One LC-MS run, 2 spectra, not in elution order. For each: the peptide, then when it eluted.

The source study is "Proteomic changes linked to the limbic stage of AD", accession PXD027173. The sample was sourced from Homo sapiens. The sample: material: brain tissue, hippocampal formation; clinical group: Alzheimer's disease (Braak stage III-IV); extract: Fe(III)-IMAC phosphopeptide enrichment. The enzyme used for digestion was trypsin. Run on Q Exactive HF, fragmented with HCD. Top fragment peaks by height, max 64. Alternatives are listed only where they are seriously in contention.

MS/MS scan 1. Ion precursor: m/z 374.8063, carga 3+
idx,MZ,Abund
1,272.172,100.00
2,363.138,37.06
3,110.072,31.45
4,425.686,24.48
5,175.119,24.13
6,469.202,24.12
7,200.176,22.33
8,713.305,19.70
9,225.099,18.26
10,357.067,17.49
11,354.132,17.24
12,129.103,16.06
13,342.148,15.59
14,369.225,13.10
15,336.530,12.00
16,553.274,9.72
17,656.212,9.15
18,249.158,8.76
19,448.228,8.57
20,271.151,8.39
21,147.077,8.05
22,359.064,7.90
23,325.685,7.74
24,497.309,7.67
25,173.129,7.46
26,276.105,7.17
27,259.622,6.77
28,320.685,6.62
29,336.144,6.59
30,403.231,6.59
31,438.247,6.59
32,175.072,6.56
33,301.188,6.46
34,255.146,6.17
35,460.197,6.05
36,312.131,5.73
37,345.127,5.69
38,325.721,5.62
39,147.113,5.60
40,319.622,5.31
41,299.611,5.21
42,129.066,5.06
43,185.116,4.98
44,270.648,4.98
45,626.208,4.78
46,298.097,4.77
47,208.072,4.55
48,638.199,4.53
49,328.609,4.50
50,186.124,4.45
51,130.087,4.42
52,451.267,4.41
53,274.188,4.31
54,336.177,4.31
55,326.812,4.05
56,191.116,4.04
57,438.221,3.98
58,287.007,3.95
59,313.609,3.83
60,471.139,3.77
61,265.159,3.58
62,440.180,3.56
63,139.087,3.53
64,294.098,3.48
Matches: {"SSHC[+57.0215]DS[+79.9663]PPR": "99%"}
Annotated peaks: 110.072: immonium H | 147.077: a2 | 175.072: b2 | 175.119: y1 | 185.116: y3²⁺ | 225.099: internal SH | 255.146: y2-NH3 | 272.172: y2 | 294.098: b5²⁺ | 298.097: internal HC[+57.0215] | 312.131: b3 | 328.609: b6-H3PO4²⁺ | 342.148: precursor-H3PO4³⁺ | 369.225: y3 | 425.686: y7-H3PO4²⁺ | 438.247: y4-H3PO4 | 469.202: y8-H3PO4²⁺ | 553.274: y5-H3PO4 | 656.212: b6-H3PO4 | 713.305: y6-H3PO4
Elution time: 14.5 minutes

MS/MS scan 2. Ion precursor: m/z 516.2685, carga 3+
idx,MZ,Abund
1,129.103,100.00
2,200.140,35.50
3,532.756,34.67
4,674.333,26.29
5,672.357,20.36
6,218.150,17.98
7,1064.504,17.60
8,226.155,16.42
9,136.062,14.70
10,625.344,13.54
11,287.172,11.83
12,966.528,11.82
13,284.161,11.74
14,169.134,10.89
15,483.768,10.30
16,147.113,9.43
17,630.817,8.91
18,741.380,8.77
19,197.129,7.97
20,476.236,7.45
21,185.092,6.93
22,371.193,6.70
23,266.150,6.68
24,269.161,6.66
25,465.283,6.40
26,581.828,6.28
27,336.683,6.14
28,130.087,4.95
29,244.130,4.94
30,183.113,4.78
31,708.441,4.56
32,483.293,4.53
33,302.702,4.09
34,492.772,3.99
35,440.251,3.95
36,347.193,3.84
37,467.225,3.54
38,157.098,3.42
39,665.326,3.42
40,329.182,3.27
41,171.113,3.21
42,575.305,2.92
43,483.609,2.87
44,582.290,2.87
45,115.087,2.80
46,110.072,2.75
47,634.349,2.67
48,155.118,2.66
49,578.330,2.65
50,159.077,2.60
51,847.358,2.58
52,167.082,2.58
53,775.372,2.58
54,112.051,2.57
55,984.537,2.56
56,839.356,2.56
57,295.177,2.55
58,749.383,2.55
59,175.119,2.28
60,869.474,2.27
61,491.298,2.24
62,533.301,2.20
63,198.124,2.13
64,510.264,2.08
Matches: {"AKSPVPKS[+79.9663]PVEEAK": "99%"}
Annotated peaks: 129.103: y1-H2O | 130.087: y1-NH3 | 147.113: y1 | 157.098: internal SP-CO | 167.082: internal SP-H2O | 169.134: internal PV-CO | 183.113: b2-NH3 | 185.092: internal SP | 197.129: internal PV | 200.140: b2 | 218.150: y2 | 226.155: internal PK | 266.150: internal SPV-H2O | 269.161: b3-H2O | 284.161: internal SPV | 287.172: b3 | 329.182: y3-H2O | 336.683: y6²⁺ | 347.193: y3 | 371.193: y7-H3PO4²⁺ | 465.283: b5-H2O | 476.236: y4 | 483.293: b5 | 483.609: precursor-H3PO4³⁺ | 483.768: y9-H3PO4²⁺ | 510.264: precursor-H2O³⁺ | 532.756: y9²⁺ | 533.301: y10-H3PO4²⁺ | 575.305: y5 | 581.828: y11-H3PO4²⁺ | 582.290: y10²⁺ | 625.344: y12-H3PO4²⁺ | 630.817: y11²⁺ | 665.326: b12²⁺ | 672.357: y6 | 674.333: y12²⁺ | 708.441: b7 | 741.380: y7-H3PO4 | 839.356: y7 | 869.474: y8-H3PO4 | 966.528: y9-H3PO4 | 1064.504: y9
Elution time: 31.8 minutes